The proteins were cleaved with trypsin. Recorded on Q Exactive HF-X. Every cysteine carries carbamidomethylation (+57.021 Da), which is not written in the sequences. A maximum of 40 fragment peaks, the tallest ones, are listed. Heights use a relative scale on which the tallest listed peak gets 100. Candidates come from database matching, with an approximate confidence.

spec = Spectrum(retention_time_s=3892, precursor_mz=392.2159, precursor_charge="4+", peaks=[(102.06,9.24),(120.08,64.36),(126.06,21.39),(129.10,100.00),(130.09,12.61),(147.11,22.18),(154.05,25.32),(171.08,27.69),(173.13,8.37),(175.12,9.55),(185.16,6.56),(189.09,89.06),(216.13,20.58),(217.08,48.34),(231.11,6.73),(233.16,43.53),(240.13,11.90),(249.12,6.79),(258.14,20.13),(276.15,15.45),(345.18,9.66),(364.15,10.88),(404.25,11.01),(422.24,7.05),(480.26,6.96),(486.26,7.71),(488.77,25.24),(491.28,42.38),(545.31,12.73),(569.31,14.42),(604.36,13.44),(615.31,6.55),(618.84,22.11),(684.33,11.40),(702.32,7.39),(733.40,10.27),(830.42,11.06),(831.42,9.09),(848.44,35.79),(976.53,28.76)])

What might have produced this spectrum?
LSEFIKDELSKEK (0.99)

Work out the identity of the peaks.
147.11 [y1] | 276.15 [y2] | 404.25 [y3] | 491.28 [y4] | 604.36 [y5] | 733.40 [y6] | 848.44 [y7] | 976.53 [y8] | 488.77 [y8++] | 545.31 [y9++] | 618.84 [y10++] | 129.10 [y1-H2O] | 130.09 [y1-NH3] | 258.14 [y2-H2O] | 830.42 [y7-H2O] | 831.42 [y7-NH3] | 480.26 [y8-NH3++] | 173.13 [a2] | 189.09 [internal-SE-CO] | 216.13 [internal-SK] | 217.08 [internal-SE] | 345.18 [internal-SKE] | 364.15 [internal-SEF] | 102.06 [immonium E] | 120.08 [immonium F]

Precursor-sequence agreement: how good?
theoretical_mz=392.2160; error=-0.2 ppm.

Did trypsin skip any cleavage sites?
The missed-cleavage count is 2, with no cut after K6 and K11.